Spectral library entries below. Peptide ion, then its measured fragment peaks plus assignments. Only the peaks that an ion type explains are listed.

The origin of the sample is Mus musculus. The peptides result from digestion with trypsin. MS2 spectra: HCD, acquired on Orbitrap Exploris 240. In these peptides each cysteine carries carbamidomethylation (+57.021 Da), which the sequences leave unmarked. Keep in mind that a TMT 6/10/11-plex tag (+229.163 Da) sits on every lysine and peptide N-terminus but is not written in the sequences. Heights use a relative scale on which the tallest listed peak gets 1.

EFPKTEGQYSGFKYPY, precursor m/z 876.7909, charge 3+
[1438.701,0.09] "y10" | [1090.556,0.18] "y7" | [1003.531,0.13] "y6" | [841.933,0.14] "b11^2" | [813.427,0.11] "b10^2" |
[799.438,0.10] "y4" | [769.904,0.10] "b9^2" | [688.372,0.22] "b8^2" | [649.378,0.08] "int SGFK" | [624.347,0.10] "b7^2" |
[595.835,0.14] "b6^2" | [506.273,0.30] "b2" | [478.279,0.10] "a2" | [359.207,0.52] "b1" | [331.213,0.13] "a1" |
[279.130,0.27] "y2" | [230.167,1.00] "tag ion" | [136.074,0.07] "Y immonium"
Confidence: firm

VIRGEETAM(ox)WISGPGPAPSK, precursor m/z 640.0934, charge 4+
[1232.628,0.11] "b9" | [1168.633,0.09] "b9-CH4SO" | [1085.593,0.06] "b8" | [785.457,0.07] "y6" | [766.397,0.07] "b11^2" |
[728.438,0.16] "y5" | [709.856,0.25] "b10^2" | [631.387,0.10] "y4" | [616.819,0.48] "b9^2" | [560.352,1.00] "y3" |
[543.303,0.22] "b8^2" | [463.301,0.33] "y2" | [376.270,0.26] "y1" | [280.680,0.23] "y3^2" | [252.130,0.05] "int PGP" |
[230.166,0.21] "tag ion" | [212.100,0.05] "int GPG" | [169.095,0.07] "int PA" | [159.089,0.30] "W immonium" | [155.079,0.13] "int GP" |
[141.100,0.08] "int PA-CO"
Confidence: firm

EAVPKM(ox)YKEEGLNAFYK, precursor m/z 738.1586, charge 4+
[1041.572,0.09] "y7" | [871.472,0.12] "y5" | [757.431,0.14] "y4" | [722.659,0.51] "precursor-CH4SO^4 2nd isotope" | [722.409,1.00] "precursor-CH4SO^4 isotope" |
[722.158,0.48] "precursor-CH4SO^4" | [686.396,0.21] "y3" | [539.330,0.28] "y2" | [529.310,0.24] "b3" | [501.316,0.10] "a3" |
[430.243,0.22] "b2" | [376.270,0.27] "y1" | [359.207,0.10] "b1" | [230.166,0.48] "tag ion" | [136.074,0.08] "Y immonium"
Confidence: firm

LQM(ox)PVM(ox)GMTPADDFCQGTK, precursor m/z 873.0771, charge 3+
[1367.621,0.31] "y10" | [1199.535,0.15] "y8" | [1186.598,0.15] "b9-CH4SO" | [1085.551,0.14] "b8-CH4SO" | [1084.510,0.14] "y7" |
[1018.510,0.14] "b7" | [969.485,0.20] "y6" | [954.513,0.15] "b7-CH4SO" | [897.495,0.14] "b6-CH4SO" | [822.420,0.44] "y5" |
[814.455,0.41] "b5" | [786.461,0.19] "a5" | [750.458,0.26] "b5-CH4SO" | [662.393,0.37] "y4" | [645.366,0.21] "y4-NH3" |
[618.338,1.00] "b3" | [554.341,0.32] "b3-CH4SO" | [534.336,0.90] "y3" | [477.316,0.23] "y2" | [471.306,0.55] "b2" |
[399.145,0.32] "int PADD" | [376.270,0.51] "y1" | [343.249,0.13] "b1" | [284.120,0.24] "int PAD" | [230.167,0.44] "tag ion" |
[169.095,0.13] "int PA" | [141.100,0.14] "int PA-CO" | [120.079,0.23] "F immonium"
Confidence: good